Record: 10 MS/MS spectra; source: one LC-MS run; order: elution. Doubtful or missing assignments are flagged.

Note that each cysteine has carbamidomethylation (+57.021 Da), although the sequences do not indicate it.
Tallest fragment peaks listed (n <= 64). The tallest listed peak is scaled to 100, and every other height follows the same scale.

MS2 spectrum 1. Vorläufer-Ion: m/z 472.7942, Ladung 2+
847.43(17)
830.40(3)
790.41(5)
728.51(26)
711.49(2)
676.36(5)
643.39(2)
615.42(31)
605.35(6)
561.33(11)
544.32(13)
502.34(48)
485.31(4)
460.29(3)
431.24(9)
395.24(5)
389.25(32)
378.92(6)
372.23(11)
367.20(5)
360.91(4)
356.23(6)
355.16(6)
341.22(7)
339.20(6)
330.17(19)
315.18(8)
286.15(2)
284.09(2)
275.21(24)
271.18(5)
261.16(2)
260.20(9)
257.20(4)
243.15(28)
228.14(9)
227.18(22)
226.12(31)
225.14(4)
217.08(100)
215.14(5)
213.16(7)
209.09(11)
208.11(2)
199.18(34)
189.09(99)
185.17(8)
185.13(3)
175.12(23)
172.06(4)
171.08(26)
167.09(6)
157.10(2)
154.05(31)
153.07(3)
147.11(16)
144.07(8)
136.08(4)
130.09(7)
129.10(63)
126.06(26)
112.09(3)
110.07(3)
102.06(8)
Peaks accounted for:
147.11: y1 +K
275.21: y2 +K
389.25: y3 +N
502.34: y4 +I
615.42: y5 +I
728.51: y6 +L
217.08: b2 +SE
330.17: b3 +L
129.10: y1-H2O
130.09: y1-NH3
257.20: y2-H2O
372.23: y3-NH3
485.31: y4-NH3
711.49: y6-NH3
189.09: a2
199.18: internal LI-CO
227.18: internal LI
228.14: internal IN
243.15: internal NK
341.22: internal IIN
356.23: internal INK
102.06: Imm-E
ID: SELIINKK (0.99)
Probable co-eluting peptide: VGNDTTLAR/2 at m/z 473.75, with b2 157.10, y1 175.12, y4 460.29, y5 561.33, y6 676.36, y7 790.41, y8 847.43

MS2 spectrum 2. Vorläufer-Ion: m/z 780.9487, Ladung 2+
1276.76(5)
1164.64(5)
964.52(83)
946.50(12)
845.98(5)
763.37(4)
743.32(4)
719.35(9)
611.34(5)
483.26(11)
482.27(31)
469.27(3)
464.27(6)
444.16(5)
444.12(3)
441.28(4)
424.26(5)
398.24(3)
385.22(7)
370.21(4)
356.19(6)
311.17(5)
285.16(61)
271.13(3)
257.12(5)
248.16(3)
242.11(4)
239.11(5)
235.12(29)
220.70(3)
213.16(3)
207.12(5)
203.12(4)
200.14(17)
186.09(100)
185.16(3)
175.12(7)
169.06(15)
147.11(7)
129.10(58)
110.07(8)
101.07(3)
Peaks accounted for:
147.11: y1 +K
248.16: y2 +T
385.22: y3 +H
482.27: y4 +P
964.52: y9
1276.76: y12 +LAK
186.09: b2 +GQ
285.16: b3 +V
398.24: b4 +L
129.10: y1-H2O
464.27: y4-H2O
946.50: y9-H2O
169.06: b2-NH3
185.16: internal VL-CO
200.14: internal AK
207.12: internal PH-CO
213.16: internal VL
235.12: internal PH
239.11: internal HT
242.11: internal PGS
370.21: internal KPGS
101.07: Imm-Q
110.07: Imm-H
ID: GQVLAKPGSIQPHTK (0.99)

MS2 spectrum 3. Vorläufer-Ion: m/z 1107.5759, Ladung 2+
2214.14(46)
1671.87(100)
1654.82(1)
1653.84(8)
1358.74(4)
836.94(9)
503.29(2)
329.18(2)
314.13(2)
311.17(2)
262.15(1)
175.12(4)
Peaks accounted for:
175.12: y1 +R
262.15: y2 +S
503.29: y4 +QL
1358.74: y11
1671.87: y14 +PSE
329.18: b4
1653.84: y14-H2O
1654.82: y14-NH3
311.17: b4-H2O
2214.14: prec
314.13: internal PSE
ID: GGITVDPSELSQRELEQLSR (0.90)

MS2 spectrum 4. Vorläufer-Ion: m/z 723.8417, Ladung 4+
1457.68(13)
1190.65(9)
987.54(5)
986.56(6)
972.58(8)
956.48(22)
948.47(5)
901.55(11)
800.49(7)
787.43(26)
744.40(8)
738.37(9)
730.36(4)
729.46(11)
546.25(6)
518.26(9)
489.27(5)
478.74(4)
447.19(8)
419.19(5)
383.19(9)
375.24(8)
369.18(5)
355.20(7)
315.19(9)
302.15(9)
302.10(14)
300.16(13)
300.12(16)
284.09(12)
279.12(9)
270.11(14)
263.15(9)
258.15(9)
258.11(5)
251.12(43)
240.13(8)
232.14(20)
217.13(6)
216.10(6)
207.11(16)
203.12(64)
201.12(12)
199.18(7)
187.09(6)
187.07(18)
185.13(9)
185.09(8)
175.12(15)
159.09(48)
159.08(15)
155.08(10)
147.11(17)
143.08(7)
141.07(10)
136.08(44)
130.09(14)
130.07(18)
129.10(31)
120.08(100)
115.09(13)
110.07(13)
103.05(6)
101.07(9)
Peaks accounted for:
147.11: y1 +K
744.40: y6
956.48: y8 +PD
478.74: y8²⁺
143.08: b2 +AA
240.13: b3 +P
129.10: y1-H2O
130.09: y1-NH3
115.09: a2
270.11: internal PDG
300.12: internal PSD
369.18: internal VPDG
383.19: internal PDGI
447.19: internal PSDF
120.08: Imm-F
136.08: Imm-Y
159.09: Imm-W
ID: AAPSDFVWDGKNDTGEFVPDGIYTYK (0.60); alternatively anything else (0.40)
Probable co-eluting peptide: ADAYGPFMQGFAKPLSDLSR/3 at m/z 724.36, with y1 175.12, b2 187.07, b3 258.11, y3 375.24, y9 986.56, y11 1190.65

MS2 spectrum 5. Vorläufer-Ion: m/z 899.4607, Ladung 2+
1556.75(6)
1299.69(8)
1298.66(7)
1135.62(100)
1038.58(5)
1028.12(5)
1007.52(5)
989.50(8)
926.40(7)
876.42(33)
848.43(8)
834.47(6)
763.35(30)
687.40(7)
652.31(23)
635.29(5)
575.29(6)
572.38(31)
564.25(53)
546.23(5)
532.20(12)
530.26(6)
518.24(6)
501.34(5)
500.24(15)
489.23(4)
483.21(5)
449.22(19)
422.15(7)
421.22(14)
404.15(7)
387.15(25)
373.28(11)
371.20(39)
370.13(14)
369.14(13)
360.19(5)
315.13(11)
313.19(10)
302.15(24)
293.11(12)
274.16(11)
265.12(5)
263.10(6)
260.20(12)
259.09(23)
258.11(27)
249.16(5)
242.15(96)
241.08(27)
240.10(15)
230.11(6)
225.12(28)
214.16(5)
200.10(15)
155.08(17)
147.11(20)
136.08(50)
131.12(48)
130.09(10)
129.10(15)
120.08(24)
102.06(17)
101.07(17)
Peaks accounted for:
147.11: y1 +K
260.20: y2 +L
373.28: y3 +L
501.34: y4 +Q
572.38: y5 +A
687.40: y6 +D
834.47: y7 +F
1135.62: y10 +PGF
242.15: b2 +IQ
371.20: b3 +E
500.24: b4 +E
129.10: y1-H2O
130.09: y1-NH3
225.12: b2-NH3
483.21: b4-NH3
214.16: a2
155.08: internal PG
200.10: internal AQ
230.11: internal QE-CO
240.10: internal QE-H2O
241.08: internal EE-H2O
258.11: internal QE
259.09: internal EE
263.10: internal FD
265.12: internal EY-CO
293.11: internal EY
302.15: internal PGF
313.19: internal AQL
315.13: internal DAQ
369.14: internal QEE-H2O
387.15: internal QEE
404.15: internal EEY-H2O
422.15: internal EEY
449.22: internal PGFF
564.25: internal PGFFD
635.29: internal PGFFDA
101.07: Imm-Q
102.06: Imm-E
120.08: Imm-F
136.08: Imm-Y
ID: IQEEYPGFFDAQLLK (0.99)

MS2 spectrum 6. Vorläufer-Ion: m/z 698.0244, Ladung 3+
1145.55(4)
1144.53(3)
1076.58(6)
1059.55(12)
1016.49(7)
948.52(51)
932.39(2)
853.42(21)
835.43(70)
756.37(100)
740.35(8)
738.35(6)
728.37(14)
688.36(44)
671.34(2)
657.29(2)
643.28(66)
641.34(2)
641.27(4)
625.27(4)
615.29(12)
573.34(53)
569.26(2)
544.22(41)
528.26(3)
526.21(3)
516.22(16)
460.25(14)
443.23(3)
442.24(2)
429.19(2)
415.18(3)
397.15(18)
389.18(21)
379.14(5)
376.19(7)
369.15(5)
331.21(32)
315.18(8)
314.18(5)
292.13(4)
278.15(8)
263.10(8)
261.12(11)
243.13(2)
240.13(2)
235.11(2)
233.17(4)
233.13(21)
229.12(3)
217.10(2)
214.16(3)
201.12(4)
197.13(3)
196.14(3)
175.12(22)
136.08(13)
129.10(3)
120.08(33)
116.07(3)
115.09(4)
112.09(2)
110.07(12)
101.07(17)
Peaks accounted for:
175.12: y1 +R
331.21: y3 +GV
460.25: y4 +E
573.34: y5 +I
688.36: y6 +D
835.43: y7 +F
948.52: y8 +L
1076.58: y9 +Q
397.15: b4
544.22: b5 +F
643.28: b6 +V
756.37: b7 +L
853.42: b8 +P
1016.49: b9 +Y
314.18: y3-NH3
442.24: y4-H2O
443.23: y4-NH3
671.34: y6-NH3
1059.55: y9-NH3
379.14: b4-H2O
526.21: b5-H2O
625.27: b6-H2O
738.35: b7-H2O
369.15: a4
516.22: a5
615.29: a6
728.37: a7
201.12: internal DI-CO
229.12: internal DI
233.13: internal PY-CO
235.11: internal FD-CO
243.13: internal IE
261.12: internal PY
263.10: internal FD
292.13: internal YQ
376.19: internal LFD
389.18: internal PYQ
415.18: internal DIEG
429.19: internal GSHF
110.07: Imm-H
112.09: Imm-R-NH3
120.08: Imm-F
136.08: Imm-Y
ID: DGSHFVLPYQLFDIEGVR (0.99)

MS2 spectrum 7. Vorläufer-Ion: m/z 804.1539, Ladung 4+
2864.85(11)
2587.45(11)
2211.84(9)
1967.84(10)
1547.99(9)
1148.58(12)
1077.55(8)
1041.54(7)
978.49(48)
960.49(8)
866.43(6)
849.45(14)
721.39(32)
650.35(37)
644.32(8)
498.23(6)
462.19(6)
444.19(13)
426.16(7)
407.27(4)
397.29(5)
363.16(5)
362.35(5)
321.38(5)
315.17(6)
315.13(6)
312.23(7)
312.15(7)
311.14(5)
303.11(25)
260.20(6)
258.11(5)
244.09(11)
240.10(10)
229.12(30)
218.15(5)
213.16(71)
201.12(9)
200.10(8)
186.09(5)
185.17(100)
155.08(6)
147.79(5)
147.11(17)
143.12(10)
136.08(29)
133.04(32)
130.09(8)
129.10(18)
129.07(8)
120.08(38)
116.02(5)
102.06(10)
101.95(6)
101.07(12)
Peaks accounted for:
147.11: y1 +K
260.20: y2 +I
407.27: y3 +F
650.35: y6 +GAD
721.39: y7 +A
849.45: y8 +Q
1077.55: y10 +VE
1148.58: y11 +A
213.16: b2 +VI
312.23: b3 +V
978.49: b8
129.10: y1-H2O
130.09: y1-NH3
960.49: b8-H2O
185.17: a2
129.07: internal AG
186.09: internal AN
200.10: internal QA
201.12: internal LS
229.12: internal VE
240.10: internal EQ-H2O
244.09: internal GAD
258.11: internal EQ
303.11: internal CAA
315.13: internal AGAD
101.07: Imm-Q
102.06: Imm-E
120.08: Imm-F
133.04: Imm-C(cam)
136.08: Imm-Y
ID: VIVETCYLSEKDIANVCAAVEQAGADFIK (0.90)

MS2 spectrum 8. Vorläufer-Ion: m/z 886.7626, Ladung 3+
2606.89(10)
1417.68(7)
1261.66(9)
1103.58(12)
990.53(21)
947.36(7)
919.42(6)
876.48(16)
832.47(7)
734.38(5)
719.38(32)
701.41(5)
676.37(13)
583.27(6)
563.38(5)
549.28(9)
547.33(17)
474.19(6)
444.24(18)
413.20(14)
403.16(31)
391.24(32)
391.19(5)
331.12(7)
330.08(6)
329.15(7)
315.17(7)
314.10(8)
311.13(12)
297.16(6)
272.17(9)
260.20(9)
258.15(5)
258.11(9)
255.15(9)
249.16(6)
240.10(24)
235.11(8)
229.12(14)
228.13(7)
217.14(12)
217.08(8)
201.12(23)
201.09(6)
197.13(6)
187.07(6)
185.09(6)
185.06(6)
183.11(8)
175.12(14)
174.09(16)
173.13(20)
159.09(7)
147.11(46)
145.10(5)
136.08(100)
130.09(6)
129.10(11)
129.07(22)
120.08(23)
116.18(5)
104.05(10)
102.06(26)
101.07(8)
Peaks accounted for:
147.11: y1 +K
260.20: y2 +I
391.24: y3 +M
547.33: y5 +GV
676.37: y6 +E
876.48: y8 +SI
990.53: y9 +N
331.12: b3 +NSE
129.10: y1-H2O
130.09: y1-NH3
185.06: b2-NH3
314.10: b3-NH3
174.09: a2
297.16: internal LNS-H2O
311.13: internal EQA-H2O
315.17: internal LNS
329.15: internal EQA
101.07: Imm-Q
102.06: Imm-E
104.05: Imm-M
136.08: Imm-Y
ID: NSESDSMITVEQAYLNSIEGVMIK (0.90)

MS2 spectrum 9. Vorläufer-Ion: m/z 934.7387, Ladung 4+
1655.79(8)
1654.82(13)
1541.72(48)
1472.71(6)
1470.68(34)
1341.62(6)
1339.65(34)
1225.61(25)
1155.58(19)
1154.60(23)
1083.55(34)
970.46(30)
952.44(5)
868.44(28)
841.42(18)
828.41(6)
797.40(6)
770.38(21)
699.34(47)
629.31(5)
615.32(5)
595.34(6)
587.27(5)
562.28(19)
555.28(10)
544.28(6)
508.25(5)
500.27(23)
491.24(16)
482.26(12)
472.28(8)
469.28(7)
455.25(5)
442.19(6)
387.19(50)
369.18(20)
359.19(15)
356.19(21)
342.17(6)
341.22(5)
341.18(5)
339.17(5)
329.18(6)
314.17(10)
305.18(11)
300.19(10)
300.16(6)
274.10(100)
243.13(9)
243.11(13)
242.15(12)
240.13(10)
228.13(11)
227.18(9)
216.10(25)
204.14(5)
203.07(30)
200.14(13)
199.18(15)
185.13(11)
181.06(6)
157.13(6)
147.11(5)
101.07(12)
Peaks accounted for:
147.11: y1 +K
204.14: y2 +G
305.18: y3 +T
491.24: y5 +GE
562.28: y6 +A
699.34: y7 +H
770.38: y8 +A
841.42: y9 +A
970.46: y10 +E
1083.55: y11 +I
1154.60: y12 +A
1225.61: y13 +A
1339.65: y14 +N
1470.68: y15 +M
1541.72: y16 +A
1654.82: y17 +L
203.07: b2 +SD
274.10: b3 +A
387.19: b4 +L
500.27: b5 +L
629.31: b6 +E
544.28: y6-H2O
952.44: y10-H2O
369.18: b4-H2O
482.26: b5-H2O
868.44: b9-H2O
359.19: a4
472.28: a5
157.13: internal AL-CO
185.13: internal AL
199.18: internal LL-CO
200.14: internal NI-CO
216.10: internal SQ
227.18: internal LL
228.13: internal NI
242.15: internal IQ
243.11: internal QN
243.13: internal LE
300.16: internal DAL
300.19: internal SVI
314.17: internal LEA
329.18: internal TNL
341.22: internal NLL
356.19: internal IQN
469.28: internal IIQN
101.07: Imm-Q
ID: SDALLEASVIIQNIASQTNLLAMNAAIEAAHAGETGK (0.99)

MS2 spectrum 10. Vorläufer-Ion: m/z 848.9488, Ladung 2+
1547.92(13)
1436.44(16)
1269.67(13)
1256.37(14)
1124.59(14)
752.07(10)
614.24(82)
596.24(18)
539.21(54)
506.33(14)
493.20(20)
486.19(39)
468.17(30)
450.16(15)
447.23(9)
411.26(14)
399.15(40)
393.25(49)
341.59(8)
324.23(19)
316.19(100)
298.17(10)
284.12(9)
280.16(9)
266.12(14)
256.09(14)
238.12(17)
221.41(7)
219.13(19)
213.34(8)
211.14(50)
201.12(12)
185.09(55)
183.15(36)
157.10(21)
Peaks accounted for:
219.13: y2 +SI
316.19: y3 +P
447.23: y4 +M
284.12: b3 +(-17.03)-QTA
399.15: b4 +D
486.19: b5 +S
614.24: b7 +AG
201.12: y2-H2O
298.17: y3-H2O
266.12: b3-H2O
468.17: b5-H2O
539.21: b6-H2O
596.24: b7-H2O
185.09: a2
183.15: internal LP-CO
211.14: internal LP
324.23: internal LPL
411.26: internal PLLS
ID: (-17.03)-QTADSAGLPLLSIMPSI (0.90)

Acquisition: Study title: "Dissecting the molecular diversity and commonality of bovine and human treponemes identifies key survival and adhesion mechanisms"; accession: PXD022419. Recorded for this sample: material: cell pellet. The protein sample was treated with trypsin for digestion. Acquired on Q Exactive.